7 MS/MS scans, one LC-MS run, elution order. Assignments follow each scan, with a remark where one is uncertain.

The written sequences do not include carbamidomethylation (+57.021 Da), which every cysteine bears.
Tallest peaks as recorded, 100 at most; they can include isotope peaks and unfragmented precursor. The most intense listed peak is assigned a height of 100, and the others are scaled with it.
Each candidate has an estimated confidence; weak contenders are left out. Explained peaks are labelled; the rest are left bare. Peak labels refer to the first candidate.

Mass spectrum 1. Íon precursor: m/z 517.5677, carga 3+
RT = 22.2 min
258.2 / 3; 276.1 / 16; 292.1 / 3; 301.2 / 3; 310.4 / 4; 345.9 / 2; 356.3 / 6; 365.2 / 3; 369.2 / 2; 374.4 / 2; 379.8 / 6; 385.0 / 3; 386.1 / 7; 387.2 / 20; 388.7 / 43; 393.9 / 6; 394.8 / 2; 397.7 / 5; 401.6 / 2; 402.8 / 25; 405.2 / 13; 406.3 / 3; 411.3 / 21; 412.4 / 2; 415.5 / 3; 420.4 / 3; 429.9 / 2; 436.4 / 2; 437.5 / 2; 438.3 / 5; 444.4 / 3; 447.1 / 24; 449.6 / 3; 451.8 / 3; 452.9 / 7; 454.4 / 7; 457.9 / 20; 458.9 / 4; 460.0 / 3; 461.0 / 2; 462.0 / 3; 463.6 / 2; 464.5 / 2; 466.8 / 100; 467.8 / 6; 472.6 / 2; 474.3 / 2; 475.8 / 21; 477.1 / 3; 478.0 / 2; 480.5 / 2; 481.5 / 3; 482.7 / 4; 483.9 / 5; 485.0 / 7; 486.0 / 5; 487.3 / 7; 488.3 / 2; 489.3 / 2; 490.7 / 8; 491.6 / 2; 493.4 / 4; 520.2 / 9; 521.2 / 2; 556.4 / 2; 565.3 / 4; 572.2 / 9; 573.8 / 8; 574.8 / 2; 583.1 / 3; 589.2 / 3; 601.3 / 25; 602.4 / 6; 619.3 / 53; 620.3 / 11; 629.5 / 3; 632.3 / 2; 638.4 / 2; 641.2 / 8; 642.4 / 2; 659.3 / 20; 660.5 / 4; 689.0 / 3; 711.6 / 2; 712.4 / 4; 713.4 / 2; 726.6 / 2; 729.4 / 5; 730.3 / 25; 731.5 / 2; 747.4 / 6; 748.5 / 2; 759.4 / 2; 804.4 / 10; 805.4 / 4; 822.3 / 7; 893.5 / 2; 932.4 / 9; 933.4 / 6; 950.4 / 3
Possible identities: unassigned

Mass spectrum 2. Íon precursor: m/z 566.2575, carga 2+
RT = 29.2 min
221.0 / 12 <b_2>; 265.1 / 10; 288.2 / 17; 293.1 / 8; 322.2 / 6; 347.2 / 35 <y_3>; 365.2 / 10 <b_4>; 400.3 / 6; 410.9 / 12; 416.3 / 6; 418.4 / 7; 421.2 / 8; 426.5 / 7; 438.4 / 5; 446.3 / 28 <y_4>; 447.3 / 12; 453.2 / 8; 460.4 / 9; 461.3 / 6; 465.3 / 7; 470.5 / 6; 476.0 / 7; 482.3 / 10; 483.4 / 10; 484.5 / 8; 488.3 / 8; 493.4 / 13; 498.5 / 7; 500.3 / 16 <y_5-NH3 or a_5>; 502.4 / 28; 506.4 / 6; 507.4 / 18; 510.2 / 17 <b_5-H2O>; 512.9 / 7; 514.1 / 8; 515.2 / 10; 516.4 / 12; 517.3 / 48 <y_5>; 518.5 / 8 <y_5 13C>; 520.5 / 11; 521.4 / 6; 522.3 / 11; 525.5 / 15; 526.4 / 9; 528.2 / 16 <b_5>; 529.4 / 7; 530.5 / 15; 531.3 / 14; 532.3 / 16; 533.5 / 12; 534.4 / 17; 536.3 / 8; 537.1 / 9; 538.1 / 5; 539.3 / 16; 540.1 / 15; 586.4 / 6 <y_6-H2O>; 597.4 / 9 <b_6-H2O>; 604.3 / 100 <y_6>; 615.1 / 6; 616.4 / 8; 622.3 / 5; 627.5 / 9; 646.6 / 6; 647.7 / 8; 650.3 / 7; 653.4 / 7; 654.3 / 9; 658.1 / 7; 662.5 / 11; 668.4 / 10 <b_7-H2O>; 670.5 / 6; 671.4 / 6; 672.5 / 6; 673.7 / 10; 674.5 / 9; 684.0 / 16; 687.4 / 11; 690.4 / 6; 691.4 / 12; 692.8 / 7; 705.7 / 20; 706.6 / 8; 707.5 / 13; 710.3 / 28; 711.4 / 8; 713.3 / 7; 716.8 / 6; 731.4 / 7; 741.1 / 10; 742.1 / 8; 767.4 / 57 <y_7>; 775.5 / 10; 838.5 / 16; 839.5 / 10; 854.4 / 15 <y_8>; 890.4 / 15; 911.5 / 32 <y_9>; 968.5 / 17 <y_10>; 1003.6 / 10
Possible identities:
1) YGGSYSAVS(fo)GR (confidence 0.85)
2) another sequence or form (confidence 0.15)

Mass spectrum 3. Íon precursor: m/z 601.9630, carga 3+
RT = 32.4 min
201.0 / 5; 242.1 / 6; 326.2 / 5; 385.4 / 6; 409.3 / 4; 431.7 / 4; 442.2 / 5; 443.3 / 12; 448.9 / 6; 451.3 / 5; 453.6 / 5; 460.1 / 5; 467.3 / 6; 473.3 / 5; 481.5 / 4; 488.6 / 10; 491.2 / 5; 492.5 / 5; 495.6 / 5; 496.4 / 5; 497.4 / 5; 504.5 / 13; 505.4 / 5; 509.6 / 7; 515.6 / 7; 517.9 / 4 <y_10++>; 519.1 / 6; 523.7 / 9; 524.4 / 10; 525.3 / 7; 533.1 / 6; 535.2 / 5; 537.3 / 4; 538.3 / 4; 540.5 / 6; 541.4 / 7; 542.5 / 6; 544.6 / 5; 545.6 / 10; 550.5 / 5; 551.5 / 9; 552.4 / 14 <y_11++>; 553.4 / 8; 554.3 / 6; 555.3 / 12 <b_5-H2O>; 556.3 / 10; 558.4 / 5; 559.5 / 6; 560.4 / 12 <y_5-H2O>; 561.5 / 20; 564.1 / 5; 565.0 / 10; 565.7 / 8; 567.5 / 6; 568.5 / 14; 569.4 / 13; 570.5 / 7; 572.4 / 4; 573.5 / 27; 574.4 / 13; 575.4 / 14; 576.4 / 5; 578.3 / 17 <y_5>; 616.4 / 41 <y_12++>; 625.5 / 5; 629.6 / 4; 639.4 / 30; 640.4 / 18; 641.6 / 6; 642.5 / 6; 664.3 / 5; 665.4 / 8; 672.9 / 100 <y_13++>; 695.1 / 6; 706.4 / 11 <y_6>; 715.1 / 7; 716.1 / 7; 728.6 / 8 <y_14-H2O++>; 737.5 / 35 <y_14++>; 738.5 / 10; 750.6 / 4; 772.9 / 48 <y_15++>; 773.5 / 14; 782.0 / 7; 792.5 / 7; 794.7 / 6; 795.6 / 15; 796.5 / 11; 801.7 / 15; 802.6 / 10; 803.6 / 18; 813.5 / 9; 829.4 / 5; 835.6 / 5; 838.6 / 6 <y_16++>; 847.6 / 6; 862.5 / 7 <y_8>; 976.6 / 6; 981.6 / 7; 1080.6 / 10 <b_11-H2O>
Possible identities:
1) QMAEIQS(-h2o)TAGVKPSCSK (confidence 0.65)
2) QMAEIQST(-h2o)AGVKPSCSK (confidence 0.25)
The peaks do not settle the modification site.

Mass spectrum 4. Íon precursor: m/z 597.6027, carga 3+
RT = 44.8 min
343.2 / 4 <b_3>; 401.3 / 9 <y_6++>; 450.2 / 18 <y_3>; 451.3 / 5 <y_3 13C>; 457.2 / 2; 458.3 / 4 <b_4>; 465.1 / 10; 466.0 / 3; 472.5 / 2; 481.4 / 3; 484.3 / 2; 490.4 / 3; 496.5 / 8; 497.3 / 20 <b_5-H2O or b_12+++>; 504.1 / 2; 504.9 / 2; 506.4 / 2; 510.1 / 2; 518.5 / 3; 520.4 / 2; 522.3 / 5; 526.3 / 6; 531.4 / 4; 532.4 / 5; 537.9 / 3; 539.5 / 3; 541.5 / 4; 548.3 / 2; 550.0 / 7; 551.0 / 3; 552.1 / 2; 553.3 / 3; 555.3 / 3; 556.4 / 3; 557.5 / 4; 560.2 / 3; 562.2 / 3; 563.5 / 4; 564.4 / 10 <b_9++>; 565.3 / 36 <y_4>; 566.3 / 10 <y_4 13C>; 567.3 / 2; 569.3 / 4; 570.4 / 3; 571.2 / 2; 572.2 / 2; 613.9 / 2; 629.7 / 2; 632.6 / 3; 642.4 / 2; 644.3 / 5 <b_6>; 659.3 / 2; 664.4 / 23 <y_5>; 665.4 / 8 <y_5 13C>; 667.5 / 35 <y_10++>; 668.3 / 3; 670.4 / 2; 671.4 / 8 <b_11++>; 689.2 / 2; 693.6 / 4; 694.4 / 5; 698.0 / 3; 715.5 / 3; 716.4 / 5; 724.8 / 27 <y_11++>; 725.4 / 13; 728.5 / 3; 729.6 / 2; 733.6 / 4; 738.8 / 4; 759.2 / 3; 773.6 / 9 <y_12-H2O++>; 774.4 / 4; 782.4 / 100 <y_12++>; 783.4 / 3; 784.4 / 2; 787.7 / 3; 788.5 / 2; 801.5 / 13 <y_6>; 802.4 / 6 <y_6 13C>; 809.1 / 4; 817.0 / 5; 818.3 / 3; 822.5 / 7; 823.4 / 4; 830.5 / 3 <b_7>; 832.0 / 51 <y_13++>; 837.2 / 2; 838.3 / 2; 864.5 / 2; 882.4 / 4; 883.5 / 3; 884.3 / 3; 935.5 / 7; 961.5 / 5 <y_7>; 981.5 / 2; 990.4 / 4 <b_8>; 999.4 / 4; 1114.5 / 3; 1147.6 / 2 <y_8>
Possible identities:
1) KVN(deam)DGEWCHVDFQR (confidence 0.98)

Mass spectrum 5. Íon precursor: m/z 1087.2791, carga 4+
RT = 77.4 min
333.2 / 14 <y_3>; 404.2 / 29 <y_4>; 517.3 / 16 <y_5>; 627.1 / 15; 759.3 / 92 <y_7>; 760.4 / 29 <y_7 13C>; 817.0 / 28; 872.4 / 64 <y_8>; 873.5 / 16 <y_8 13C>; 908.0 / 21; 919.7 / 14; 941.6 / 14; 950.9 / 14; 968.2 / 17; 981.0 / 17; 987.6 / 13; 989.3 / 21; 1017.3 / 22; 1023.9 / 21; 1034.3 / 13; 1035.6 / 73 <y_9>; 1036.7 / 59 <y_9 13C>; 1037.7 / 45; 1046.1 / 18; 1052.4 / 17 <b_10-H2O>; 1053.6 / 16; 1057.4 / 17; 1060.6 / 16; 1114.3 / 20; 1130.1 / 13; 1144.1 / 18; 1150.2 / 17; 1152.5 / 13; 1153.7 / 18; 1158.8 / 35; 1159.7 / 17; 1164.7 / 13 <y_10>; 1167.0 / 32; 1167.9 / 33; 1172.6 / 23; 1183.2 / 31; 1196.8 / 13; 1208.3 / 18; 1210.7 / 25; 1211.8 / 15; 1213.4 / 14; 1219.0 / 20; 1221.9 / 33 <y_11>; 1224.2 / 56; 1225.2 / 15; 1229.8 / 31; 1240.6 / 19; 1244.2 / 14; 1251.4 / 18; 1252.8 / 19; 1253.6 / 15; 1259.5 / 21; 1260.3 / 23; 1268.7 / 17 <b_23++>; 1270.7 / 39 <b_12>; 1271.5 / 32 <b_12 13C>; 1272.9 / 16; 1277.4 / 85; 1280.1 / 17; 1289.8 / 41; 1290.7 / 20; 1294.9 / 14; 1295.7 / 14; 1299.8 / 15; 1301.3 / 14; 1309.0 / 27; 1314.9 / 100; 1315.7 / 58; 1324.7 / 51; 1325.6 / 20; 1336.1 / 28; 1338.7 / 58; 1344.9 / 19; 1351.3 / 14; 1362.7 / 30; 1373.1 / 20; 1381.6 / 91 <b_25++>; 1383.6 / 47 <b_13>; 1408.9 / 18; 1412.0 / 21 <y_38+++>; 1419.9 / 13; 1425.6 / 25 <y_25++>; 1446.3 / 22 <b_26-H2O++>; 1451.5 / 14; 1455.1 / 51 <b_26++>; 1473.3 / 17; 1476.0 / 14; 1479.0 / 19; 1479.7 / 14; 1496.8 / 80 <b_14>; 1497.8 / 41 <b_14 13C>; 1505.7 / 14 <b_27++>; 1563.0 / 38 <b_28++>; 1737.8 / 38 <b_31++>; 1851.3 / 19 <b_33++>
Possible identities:
1) ISPETLEQDGTVLLPDCHTEGQN(deam)ILFTDGEYINQIAASR (confidence 0.55)
2) ISPETLEQDGTVLLPDCHTEGQ(deam)NILFTDGEYINQIAASR (confidence 0.25)
3) another sequence or form (confidence 0.20)
The peaks do not settle the modification site.

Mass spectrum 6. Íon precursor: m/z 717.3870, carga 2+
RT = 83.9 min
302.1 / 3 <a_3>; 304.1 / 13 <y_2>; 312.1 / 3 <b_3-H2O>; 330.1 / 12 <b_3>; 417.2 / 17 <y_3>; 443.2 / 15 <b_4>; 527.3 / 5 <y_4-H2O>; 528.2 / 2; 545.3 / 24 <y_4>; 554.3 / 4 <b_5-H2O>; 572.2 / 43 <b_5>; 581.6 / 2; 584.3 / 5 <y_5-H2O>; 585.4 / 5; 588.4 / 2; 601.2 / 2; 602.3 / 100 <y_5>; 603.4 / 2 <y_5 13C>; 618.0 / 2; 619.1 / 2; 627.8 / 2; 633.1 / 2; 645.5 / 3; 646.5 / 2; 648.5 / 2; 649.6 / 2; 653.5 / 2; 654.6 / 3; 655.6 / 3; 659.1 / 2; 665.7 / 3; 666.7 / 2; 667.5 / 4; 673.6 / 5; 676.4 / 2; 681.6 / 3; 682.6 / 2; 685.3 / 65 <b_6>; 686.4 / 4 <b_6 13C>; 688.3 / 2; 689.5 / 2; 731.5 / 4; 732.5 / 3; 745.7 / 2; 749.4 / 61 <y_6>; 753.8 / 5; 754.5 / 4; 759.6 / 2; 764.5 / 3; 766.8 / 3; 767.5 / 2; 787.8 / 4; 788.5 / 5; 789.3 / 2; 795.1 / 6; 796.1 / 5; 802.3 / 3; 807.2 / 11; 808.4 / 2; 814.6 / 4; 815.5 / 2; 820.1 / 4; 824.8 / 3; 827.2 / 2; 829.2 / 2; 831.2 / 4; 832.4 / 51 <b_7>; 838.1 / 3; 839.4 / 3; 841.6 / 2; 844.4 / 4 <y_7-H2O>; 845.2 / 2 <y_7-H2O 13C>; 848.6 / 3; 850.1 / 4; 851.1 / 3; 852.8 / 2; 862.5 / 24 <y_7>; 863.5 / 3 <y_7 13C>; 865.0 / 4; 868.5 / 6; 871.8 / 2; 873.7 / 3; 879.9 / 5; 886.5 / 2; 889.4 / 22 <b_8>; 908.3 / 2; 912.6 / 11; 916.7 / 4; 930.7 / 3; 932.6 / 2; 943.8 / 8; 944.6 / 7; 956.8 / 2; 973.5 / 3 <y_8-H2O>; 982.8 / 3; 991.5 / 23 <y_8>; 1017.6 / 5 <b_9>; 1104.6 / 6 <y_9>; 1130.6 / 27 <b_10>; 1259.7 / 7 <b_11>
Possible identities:
1) (fo)-STLLELFGQIER (confidence 0.90)

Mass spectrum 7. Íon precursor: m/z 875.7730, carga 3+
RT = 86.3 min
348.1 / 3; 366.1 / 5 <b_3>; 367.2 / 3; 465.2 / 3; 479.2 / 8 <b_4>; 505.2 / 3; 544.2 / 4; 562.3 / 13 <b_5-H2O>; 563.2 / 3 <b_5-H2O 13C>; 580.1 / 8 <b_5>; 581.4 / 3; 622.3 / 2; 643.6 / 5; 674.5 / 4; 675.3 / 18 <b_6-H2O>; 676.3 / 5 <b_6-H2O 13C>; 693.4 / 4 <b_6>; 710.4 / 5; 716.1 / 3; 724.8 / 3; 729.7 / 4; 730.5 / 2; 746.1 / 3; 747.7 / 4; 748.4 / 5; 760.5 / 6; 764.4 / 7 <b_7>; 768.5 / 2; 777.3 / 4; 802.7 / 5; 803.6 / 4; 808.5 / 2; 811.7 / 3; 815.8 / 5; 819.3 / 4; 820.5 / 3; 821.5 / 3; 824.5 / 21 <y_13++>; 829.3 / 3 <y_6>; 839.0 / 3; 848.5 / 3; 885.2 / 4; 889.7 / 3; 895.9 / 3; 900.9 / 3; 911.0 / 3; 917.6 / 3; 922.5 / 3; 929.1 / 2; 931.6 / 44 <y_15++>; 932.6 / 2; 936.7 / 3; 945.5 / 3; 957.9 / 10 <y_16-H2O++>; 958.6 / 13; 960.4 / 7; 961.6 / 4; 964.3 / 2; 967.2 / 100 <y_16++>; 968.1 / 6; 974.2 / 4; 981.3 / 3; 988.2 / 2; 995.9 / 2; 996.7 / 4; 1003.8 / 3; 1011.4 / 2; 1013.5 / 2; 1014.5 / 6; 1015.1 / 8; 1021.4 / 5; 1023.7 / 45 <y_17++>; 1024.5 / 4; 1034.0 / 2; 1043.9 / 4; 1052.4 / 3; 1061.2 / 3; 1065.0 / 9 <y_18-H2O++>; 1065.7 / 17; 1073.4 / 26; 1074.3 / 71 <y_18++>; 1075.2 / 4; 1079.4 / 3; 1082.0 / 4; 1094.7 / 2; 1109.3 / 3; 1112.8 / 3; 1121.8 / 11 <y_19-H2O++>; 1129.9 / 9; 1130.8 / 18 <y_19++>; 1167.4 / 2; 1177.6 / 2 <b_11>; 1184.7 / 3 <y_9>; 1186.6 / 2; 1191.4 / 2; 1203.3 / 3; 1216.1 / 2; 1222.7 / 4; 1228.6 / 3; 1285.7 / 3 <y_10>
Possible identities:
1) (fo)-SSYLTLATLQAYTSMHLFFQFK (confidence 0.70)
2) S(fo)SYLTLATLQAYTSMHLFFQFK (confidence 0.10)
3) SS(fo)YLTLATLQAYTSMHLFFQFK (confidence 0.10)
The peaks do not settle the modification site.

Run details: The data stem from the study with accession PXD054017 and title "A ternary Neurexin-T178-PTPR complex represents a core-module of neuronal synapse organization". The study covers Mus musculus and Rattus norvegicus. Conditions of this sample: material: brain membrane fraction; treatment: affinity purification with anti-NRX1-3; method: Orbitrap Elite, CID top10. The protease here was trypsin. Fragmented by CID. Fragment masses are of low resolution, good to about 0.5 m/z.